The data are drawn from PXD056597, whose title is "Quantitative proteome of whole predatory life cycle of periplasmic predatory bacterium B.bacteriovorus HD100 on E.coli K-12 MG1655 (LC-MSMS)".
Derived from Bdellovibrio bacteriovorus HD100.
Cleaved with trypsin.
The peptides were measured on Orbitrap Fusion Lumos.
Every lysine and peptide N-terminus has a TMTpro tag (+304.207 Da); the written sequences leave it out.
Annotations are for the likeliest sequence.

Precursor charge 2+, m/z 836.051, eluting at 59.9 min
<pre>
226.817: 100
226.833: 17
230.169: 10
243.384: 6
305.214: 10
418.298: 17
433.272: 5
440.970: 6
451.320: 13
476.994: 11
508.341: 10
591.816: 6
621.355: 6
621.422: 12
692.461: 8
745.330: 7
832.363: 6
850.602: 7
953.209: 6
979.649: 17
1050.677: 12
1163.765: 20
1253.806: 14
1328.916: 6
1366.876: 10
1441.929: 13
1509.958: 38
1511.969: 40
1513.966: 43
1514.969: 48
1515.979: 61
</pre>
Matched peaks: y1+ 451.32, y2+ 508.34, y3+ 621.42, y4+ 692.46, y6+ 1253.81, b1+ 418.30, b2+ 850.60, b3+ 979.65, b4+ 1050.68, b5+ 1163.77, cleaved tag 305.21
ID: IKEALGK (0.99)
Mods: only the fixed ones
Molecular formula: C58[13C]21H138N12[15N]6O19
Theoretical neutral mass: 1670.0912 Da
Share of listed intensity explained: 24%
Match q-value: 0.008